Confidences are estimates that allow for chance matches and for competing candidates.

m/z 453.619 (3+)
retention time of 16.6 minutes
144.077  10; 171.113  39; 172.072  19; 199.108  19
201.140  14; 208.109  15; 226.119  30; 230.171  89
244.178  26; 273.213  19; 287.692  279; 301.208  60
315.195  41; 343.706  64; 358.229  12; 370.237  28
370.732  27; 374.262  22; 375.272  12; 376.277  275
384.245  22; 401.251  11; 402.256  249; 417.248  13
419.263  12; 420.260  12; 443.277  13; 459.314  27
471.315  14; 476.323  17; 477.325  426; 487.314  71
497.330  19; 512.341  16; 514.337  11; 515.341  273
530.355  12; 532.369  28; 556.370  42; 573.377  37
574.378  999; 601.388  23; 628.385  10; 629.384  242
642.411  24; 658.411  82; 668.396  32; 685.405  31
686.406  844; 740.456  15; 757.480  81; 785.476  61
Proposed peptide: (+229.16)-ATINGVPTK(+229.16)
Estimated probability: 99%
PTMs: a TMT 6/10/11-plex tag on the N-terminus and a TMT 6/10/11-plex tag on K9 | Chemical formula: C55[13C]8H109N13[15N]2O17 | Intensity explained: 87% | Bonds covered: 8 of 8 | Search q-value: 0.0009
Identified fragments: 144.08 int NG-CO; 171.11 int PT-CO; 172.07 int NG; 199.11 int PT; 230.17 whole tag; 273.21 a1+; 287.69 y3++; 301.21 b1+; 374.26 a2+; 376.28 y1+; 384.25 b2-H2O+; 402.26 b2+; 459.31 y2-H2O+; 477.33 y2+; 497.33 b3-H2O+; 515.34 b3+; 556.37 y3-H2O+; 574.38 y3+; 601.39 a4+; 629.38 b4+; 658.41 a5+; 668.40 b5-H2O+; 686.41 b5+; 757.48 a6+; 785.48 b6+

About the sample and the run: Source species: Chlamydomonas reinhardtii. Sample conditions: material: extracellular vesicles from culture medium. Protein cleavage by trypsin. Measured on Orbitrap Fusion (HCD).